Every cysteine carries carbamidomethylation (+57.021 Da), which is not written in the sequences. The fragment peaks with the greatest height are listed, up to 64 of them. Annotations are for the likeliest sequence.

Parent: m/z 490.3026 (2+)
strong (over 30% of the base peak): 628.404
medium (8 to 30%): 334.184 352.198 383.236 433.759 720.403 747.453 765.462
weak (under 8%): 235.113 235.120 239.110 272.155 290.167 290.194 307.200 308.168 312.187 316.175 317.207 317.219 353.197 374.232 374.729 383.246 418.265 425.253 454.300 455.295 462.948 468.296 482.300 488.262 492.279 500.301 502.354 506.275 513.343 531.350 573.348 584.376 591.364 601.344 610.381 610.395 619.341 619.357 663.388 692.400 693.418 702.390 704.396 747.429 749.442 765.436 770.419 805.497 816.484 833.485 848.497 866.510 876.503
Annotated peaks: 235.120 HP internal; 317.219 y3+; 334.184 b3-H2O+; 352.198 b3+; 374.232 y7-H2O++; 383.236 y7++; 418.265 y4+; 433.759 y8++; 482.300 PLTGL internal; 513.343 y5-H2O+; 531.350 y5+; 610.395 y6-H2O+; 628.404 y6+; 663.388 b6+; 702.390 b7-H2O+; 720.403 b7+; 747.453 y7-H2O+; 765.462 y7+; 805.497 a8+; 833.485 b8+; 848.497 y8-H2O+; 866.510 y8+
First choice: ITHPLTGLK [confident]
PTMs: none
Elemental formula: C45H78N12O12
Intensity explained: 75%
Cleavages seen: 8 of 8
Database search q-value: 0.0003
Taxon: Candidatus Lokiarchaeum
Neutral mass: 978.591 Da

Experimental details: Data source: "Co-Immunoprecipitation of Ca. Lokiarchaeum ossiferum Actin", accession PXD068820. This sample is of Candidatus Lokiarchaeum ossiferum origin. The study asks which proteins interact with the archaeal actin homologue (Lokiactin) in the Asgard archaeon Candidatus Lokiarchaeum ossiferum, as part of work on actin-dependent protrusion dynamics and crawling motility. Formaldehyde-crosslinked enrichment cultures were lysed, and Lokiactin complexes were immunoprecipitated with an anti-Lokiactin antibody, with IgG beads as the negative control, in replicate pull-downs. Conditions of this sample: material: formaldehyde-crosslinked cell lysate; treatment: anti-Lokiactin antibody pull-down; extract: immunoprecipitation, on-bead digest. Proteins were proteolysed with trypsin. The mass spectrometer used for acquisition was timsTOF HT.